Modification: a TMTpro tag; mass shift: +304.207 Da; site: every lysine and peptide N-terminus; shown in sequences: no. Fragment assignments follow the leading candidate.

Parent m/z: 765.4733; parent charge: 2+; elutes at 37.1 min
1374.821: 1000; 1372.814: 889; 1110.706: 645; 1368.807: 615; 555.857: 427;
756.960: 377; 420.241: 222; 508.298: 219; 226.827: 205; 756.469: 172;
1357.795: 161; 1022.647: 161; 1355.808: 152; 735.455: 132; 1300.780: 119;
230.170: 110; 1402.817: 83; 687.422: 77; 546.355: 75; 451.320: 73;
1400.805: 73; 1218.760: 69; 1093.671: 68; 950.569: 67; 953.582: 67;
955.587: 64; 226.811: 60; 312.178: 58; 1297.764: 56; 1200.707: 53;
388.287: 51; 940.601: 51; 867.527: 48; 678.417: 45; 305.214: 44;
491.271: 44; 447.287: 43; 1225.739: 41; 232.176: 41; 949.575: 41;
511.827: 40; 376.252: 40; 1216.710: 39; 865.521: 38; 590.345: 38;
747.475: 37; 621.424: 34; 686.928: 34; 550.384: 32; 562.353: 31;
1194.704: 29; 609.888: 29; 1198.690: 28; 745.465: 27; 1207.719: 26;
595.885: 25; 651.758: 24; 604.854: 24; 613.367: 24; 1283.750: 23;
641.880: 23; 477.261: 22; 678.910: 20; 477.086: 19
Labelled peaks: y2 = 312.18; y4 = 508.30; y5 = 940.60; y7 = 1110.71; y7 2+ = 555.86; b1 = 420.24; b2 = 477.26; b3 = 590.35; b4 = 1022.65; b4 2+ = 511.83; b6 = 1218.76; b6 2+ = 609.89; b7 2+ = 678.42; y4-NH3 = 491.27; y7-NH3 = 1093.67; a3 = 562.35; prec-H2O 2+ = 756.47; prec-NH3 2+ = 756.96; tag ion = 305.21
Proposed peptide: DGLKPVHR
Estimated probability: 0.99
Elemental formula: C56[13C]14H118N16[15N]4O17 | Calculated monoisotopic mass: 1528.9335 Da | Precursor error: -0.9 ppm | Explained intensity: 36% | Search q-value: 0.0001 | Source protein: DNA gyrase subunit A (gyrA, Q6MRR7) | Protein positions: 41-48

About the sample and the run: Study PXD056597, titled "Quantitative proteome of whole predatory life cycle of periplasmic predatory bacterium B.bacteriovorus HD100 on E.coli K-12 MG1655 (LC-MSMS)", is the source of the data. Sample: Bdellovibrio bacteriovorus HD100. The sample: strain: HD100 and K-12 MG1655; material: cell pellet; genotype: wild type; medium: Ca/HEPES buffer. Enzymatic digestion was performed using trypsin. Instrument for these spectra: Orbitrap Fusion Lumos.